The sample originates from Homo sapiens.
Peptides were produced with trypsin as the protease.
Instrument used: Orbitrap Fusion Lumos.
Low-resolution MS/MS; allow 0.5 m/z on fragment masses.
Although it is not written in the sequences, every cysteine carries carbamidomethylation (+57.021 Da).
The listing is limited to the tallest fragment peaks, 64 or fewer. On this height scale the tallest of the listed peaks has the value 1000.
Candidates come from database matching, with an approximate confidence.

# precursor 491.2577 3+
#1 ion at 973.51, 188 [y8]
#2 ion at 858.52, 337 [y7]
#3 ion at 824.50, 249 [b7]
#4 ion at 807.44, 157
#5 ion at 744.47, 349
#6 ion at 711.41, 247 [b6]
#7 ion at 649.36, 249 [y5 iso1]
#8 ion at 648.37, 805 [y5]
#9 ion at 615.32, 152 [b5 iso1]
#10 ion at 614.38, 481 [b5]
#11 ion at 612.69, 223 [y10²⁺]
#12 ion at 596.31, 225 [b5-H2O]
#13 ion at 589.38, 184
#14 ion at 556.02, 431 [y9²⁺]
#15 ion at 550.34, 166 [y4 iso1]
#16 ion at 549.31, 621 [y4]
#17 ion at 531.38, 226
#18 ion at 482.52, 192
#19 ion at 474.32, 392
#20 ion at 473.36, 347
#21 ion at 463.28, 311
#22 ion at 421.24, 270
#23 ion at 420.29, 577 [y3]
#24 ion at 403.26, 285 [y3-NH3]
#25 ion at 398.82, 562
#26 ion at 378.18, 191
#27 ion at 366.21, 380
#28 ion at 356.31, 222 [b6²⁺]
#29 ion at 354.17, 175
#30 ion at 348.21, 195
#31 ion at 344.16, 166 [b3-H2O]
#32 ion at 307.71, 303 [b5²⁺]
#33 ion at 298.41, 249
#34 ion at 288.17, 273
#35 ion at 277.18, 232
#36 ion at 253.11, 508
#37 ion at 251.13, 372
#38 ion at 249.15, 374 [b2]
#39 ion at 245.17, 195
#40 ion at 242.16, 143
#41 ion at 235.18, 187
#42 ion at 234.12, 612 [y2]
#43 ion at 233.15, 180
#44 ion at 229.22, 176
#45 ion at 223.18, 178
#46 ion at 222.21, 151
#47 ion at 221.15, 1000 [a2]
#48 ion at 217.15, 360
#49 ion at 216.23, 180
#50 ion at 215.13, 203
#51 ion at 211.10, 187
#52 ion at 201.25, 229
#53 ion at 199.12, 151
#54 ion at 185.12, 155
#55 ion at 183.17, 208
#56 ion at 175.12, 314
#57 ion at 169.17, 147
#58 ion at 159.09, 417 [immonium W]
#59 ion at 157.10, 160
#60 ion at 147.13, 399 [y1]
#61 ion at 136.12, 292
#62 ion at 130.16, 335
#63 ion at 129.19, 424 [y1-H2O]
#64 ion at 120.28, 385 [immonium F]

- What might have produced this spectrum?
  TFLHDPLVEWSK - confident, 99%

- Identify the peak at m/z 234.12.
  What appears at m/z 234.12 is y2, namely the last 2 residues (SK), charge 1+.

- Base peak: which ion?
  The annotation at m/z 221.15 is a2, which stands for the first 2 residues (TF), charge 1+, minus CO.